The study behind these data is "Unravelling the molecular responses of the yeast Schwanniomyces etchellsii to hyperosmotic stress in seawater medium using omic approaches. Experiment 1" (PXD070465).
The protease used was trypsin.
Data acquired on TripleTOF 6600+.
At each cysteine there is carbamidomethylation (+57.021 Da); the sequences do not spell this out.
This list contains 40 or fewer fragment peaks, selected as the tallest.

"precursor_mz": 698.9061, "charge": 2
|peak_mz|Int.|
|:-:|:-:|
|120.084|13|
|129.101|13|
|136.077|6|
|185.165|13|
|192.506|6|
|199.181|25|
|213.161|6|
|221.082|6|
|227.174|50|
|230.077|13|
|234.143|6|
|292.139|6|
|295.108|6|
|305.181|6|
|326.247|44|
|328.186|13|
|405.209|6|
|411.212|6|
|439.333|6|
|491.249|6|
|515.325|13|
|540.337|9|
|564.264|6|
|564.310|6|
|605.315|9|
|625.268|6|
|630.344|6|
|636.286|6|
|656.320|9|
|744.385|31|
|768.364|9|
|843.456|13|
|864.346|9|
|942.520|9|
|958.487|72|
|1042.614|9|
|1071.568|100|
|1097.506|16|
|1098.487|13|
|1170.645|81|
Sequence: IIVIDVNDPLASK (prob. 99%)
Chemical formula: C63H109N15O20 | Monoisotopic mass: 1395.7973 Da | Intensity explained: 74% | Bonds covered: 9 of 12 | Precursor neutral mass: 1395.798 Da | Order taken from the database: P9-L10, S12-K13
Annotated peaks:
129.101 → y1-H2O
185.165 → internal IV-CO
199.181 → a2
213.161 → internal IV
227.174 → b2
230.077 → internal ND
234.143 → y2
305.181 → y3
326.247 → b3
328.186 → internal VID
439.333 → b4
515.325 → y5
630.344 → y6
744.385 → y7
843.456 → y8
958.487 → y9
1071.568 → y10
1170.645 → y11